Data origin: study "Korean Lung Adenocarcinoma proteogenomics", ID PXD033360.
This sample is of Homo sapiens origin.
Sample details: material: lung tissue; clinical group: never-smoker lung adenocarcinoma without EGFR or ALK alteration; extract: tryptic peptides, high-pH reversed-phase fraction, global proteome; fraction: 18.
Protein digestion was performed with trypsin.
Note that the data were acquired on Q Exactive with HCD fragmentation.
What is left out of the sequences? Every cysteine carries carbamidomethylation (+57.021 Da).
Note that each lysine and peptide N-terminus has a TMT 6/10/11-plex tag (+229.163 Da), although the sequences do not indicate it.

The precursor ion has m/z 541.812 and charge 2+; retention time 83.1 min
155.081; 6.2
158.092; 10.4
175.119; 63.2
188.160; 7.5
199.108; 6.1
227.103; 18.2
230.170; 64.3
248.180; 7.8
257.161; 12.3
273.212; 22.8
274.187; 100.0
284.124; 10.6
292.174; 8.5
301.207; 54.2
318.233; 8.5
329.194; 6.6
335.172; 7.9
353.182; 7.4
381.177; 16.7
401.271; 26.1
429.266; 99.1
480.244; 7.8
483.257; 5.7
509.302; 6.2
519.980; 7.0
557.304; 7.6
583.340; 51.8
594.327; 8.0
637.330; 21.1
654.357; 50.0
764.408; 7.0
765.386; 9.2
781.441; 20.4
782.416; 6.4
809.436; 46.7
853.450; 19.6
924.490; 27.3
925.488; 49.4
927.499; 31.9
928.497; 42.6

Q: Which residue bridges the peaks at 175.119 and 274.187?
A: Measured gap 99.068 versus residue mass 99.068: a match to valine (V).

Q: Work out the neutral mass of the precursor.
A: Evaluating 2 × (m/z − 1.00728) gives 1081.609 Da.

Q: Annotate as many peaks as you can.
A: 274.187 y2, 429.266 b2, 230.170 intact tag, 175.119 y1, 301.207 b1, 583.340 b4, 654.357 y6, 809.436 b6, 401.271 a2, 273.212 a1, 637.330 y6-NH3, 781.441 a6, 227.103 int PE, 381.177 int PGPE, 257.161 y2-NH3, 284.124 int GPE, 158.092 y1-NH3, 765.386 y7-NH3, 480.244 int PGPEV, 557.304 y5, 764.408 y7-H2O, 782.416 y7, 155.081 int PG, 199.108 int PE-CO, 483.257 y4-NH3

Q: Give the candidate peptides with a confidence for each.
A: AQPGPEVR [confident, 99%]

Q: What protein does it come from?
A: RNA polymerase II subunit A C-terminal domain phosphatase (CTDP1, Q9Y5B0), residues 765 to 772.

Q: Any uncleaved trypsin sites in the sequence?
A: Count: 0.

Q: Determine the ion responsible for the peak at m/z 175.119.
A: For m/z 175.119, the assignment is y1: the last residue (R), charge 1+.